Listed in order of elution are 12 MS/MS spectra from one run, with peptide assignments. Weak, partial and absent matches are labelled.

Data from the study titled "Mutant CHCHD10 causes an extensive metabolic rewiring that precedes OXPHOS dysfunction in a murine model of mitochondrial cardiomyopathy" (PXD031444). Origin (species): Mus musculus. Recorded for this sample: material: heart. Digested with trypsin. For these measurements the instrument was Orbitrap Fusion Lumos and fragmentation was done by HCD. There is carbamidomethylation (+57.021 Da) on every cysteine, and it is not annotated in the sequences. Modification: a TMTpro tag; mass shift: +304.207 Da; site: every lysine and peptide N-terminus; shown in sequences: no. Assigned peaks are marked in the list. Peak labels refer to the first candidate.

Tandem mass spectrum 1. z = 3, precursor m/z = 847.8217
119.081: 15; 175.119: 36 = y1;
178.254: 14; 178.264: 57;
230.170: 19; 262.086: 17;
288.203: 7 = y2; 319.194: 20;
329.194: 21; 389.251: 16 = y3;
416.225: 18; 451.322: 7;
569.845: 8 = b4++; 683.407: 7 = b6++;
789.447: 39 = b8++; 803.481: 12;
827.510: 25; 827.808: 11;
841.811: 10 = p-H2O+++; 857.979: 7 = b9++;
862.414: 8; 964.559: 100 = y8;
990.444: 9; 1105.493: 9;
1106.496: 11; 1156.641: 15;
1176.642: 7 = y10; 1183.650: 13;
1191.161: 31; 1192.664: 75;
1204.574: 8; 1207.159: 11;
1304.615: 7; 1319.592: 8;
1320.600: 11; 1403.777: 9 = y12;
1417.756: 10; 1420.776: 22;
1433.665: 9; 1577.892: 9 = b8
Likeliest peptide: KHLEINPDHPIVETLR + a sodium ion in place of a proton (+21.982 Da) (site open)
Confidence: 40%

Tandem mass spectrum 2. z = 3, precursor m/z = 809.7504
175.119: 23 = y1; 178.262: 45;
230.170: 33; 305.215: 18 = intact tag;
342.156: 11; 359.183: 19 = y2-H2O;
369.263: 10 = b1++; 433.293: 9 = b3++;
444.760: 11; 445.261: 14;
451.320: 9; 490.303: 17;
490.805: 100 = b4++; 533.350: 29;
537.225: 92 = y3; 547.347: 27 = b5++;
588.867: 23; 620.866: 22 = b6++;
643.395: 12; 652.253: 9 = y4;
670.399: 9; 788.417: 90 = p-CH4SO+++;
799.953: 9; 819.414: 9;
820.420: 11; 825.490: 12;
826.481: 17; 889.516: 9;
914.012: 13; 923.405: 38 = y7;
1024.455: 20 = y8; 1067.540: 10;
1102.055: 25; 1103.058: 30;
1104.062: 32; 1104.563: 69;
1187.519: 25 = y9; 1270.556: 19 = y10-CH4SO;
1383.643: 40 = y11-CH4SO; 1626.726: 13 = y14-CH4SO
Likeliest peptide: KGADIM(ox)YTGTLDCW(ox)R
Confidence: 90%
Molecular formula: C93[13C]14H169N23[15N]4O32S2 | Precursor mass error: +3.1 ppm | Backbone bonds with an ion: 10 of 14 | Source protein: ADP/ATP translocase 1 (Slc25a4, P48962)

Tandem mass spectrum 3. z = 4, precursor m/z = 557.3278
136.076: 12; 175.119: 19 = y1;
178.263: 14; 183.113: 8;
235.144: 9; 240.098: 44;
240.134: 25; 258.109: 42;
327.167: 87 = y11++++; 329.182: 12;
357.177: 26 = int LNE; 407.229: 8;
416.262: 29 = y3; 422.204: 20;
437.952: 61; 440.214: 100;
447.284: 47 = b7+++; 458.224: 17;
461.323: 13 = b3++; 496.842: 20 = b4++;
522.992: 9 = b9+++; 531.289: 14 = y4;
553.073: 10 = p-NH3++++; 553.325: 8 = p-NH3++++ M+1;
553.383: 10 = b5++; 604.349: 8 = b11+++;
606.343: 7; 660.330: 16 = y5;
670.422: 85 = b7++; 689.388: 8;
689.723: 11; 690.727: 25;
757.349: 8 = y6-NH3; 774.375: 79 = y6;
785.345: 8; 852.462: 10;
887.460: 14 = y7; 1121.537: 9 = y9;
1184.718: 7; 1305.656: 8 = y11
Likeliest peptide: KALAID(-h2o)HLNEDQLR
Confidence: 90%
Molecular formula: C86[13C]14H166N24[15N]4O28 | Precursor mass error: +2.0 ppm | Backbone bonds with an ion: 9 of 13 | Source protein: Troponin T, cardiac muscle (Tnnt2, P50752)

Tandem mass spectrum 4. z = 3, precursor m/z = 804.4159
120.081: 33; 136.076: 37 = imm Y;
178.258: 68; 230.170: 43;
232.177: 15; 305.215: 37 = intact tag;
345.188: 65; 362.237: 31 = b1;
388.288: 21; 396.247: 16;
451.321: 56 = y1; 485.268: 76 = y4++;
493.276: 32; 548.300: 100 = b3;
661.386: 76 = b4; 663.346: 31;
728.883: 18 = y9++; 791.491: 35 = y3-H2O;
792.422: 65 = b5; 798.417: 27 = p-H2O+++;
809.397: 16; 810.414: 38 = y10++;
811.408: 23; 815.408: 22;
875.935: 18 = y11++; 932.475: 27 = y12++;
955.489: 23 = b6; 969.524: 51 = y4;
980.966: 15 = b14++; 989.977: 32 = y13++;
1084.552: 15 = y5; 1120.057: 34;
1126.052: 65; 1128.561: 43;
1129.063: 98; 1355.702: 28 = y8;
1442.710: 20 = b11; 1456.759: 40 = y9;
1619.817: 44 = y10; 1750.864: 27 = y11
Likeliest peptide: GADIMYTGTLDCW(ox)RK
Confidence: 75%

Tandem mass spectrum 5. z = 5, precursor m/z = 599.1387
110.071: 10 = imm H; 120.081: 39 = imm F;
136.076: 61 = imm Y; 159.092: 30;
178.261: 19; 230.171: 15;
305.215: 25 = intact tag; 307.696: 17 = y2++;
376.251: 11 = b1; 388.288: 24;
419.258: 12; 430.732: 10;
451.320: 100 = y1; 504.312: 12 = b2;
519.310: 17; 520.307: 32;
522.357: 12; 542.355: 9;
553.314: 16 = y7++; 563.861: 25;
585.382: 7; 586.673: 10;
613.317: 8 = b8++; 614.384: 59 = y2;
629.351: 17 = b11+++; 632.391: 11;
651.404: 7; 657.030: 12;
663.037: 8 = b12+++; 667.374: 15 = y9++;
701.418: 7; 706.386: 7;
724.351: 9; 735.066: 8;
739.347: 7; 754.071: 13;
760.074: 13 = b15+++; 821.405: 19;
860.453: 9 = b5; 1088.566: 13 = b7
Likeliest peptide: AQQNNVEHKVETFSGVYK via the M+1 peak
Confidence: 99%
Molecular formula: C115[13C]21H215N29[15N]6O39 | Backbone bonds with an ion: 11 of 17 | Source protein: Small ribosomal subunit protein eS7 (Rps7, P62082)

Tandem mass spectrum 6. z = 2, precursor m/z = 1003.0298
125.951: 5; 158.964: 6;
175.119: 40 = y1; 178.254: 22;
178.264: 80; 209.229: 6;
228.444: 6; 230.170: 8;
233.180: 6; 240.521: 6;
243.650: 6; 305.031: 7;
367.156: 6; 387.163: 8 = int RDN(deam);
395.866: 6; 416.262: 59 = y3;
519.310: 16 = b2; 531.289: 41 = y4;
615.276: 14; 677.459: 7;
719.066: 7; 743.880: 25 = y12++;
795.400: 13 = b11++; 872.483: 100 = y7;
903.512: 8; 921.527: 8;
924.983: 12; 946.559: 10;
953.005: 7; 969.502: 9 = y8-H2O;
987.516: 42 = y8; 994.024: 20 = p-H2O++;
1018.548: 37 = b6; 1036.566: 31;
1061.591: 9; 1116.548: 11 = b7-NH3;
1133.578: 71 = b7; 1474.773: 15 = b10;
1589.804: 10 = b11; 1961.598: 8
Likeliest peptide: VDVERDN(deam)LIDDLQR
Confidence: 99%
Molecular formula: C78[13C]7H142N22[15N]2O31 | Precursor mass error: +0.1 ppm | Backbone bonds with an ion: 6 of 13 | Source protein: Desmin (Des, P31001)

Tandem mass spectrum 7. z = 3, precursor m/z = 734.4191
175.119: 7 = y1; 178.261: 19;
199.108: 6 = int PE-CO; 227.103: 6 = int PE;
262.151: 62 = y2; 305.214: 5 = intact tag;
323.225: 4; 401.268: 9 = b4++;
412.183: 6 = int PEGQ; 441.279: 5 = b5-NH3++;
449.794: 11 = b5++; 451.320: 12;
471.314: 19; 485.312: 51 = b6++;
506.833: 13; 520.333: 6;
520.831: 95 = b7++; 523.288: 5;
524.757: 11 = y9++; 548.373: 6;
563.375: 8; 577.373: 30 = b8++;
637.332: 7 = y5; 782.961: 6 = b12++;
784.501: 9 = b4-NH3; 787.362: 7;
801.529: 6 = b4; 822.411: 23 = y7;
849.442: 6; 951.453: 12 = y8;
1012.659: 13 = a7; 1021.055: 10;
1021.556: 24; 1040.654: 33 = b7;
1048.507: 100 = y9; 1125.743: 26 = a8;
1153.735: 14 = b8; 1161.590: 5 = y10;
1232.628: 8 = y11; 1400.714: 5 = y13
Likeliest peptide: RILNPAAIPEGQFIDSR
Confidence: 99%
Molecular formula: C92[13C]7H162N26[15N]2O28 | Precursor mass error: +3.0 ppm | Backbone bonds with an ion: 10 of 16

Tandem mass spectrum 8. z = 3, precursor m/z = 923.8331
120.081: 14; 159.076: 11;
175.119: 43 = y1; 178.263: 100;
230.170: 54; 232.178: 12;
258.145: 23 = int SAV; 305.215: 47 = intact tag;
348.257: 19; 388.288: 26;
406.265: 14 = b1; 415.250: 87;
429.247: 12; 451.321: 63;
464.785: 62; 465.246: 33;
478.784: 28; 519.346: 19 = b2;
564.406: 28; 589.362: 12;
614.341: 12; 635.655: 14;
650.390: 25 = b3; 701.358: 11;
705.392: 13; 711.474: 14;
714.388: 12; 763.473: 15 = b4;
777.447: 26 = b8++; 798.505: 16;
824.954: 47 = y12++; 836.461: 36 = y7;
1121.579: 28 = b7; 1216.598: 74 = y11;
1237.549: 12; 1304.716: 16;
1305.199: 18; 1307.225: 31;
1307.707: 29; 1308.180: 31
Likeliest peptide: TLMLNEDKPAD(-h2o)DYSAVLQR
Confidence: 20%
Also possible: TLMLNEDKPADD(-h2o)YSAVLQR (confidence 20%)
The doubt is over which residue is modified.

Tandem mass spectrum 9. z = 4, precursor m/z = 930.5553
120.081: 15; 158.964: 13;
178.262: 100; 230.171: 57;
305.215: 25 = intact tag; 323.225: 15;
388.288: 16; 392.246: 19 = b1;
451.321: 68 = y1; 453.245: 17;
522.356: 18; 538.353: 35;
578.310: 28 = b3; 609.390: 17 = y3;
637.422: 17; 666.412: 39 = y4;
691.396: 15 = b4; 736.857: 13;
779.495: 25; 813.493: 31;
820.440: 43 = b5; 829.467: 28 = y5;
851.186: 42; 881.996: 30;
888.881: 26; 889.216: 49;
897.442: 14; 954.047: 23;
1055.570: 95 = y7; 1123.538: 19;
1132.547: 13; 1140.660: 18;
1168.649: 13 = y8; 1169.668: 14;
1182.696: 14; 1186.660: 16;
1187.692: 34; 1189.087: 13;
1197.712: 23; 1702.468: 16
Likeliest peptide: SGEIEPVSVKVGDKVLLPEYGGTK via the M+1 peak
Confidence: 90%
Molecular formula: C144[13C]28H285N31[15N]8O49 | Backbone bonds with an ion: 10 of 23

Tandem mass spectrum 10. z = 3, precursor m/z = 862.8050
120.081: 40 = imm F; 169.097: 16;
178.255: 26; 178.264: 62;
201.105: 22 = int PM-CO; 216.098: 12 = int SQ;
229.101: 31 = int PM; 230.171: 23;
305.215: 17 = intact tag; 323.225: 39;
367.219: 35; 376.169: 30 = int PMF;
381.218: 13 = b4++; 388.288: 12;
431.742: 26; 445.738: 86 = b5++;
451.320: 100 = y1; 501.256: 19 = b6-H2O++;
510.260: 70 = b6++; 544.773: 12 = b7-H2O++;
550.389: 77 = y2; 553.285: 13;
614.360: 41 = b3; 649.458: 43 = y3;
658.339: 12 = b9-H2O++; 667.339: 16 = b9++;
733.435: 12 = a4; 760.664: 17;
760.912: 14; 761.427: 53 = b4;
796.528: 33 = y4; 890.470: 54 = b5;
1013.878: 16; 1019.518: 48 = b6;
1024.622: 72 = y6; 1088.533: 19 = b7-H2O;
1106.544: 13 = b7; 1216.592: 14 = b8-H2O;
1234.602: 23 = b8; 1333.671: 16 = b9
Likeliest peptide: GH(ox)VFEESQVAGTPMFVVK
Confidence: 70%

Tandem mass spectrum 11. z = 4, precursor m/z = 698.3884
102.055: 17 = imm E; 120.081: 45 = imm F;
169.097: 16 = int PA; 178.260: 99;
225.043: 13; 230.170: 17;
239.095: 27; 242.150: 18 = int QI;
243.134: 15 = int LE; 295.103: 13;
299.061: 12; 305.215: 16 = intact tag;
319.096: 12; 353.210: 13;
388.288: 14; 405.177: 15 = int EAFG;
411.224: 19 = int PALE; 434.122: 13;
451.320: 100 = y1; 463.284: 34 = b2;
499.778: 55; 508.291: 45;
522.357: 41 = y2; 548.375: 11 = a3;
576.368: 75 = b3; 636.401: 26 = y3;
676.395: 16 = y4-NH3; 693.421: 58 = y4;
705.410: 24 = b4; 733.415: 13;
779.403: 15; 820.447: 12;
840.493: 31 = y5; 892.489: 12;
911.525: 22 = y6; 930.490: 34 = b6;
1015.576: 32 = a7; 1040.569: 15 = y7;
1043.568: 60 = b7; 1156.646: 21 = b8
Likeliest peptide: GTLED(-h2o)QIIQANPALEAFGNAK
Confidence: 70%

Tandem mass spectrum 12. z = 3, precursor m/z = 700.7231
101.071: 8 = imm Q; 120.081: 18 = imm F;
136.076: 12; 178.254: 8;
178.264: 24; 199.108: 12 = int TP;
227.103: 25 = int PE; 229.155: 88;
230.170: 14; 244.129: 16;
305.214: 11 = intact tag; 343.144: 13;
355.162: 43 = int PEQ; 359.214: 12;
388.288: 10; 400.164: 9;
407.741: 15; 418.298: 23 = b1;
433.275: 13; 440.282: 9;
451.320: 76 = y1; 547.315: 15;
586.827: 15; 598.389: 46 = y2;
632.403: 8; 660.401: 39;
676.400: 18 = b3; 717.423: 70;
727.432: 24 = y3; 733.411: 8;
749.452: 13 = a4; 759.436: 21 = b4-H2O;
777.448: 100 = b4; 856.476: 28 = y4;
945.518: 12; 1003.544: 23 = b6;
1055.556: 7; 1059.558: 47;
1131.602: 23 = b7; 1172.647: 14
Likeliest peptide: IE(-h2o)FTPEQIEEFK
Confidence: 85%
Molecular formula: C86[13C]14H152N16[15N]4O28 | Precursor mass error: +1.8 ppm | Backbone bonds with an ion: 9 of 11 | Source protein: Myosin light chain 3 (Myl3, P09542)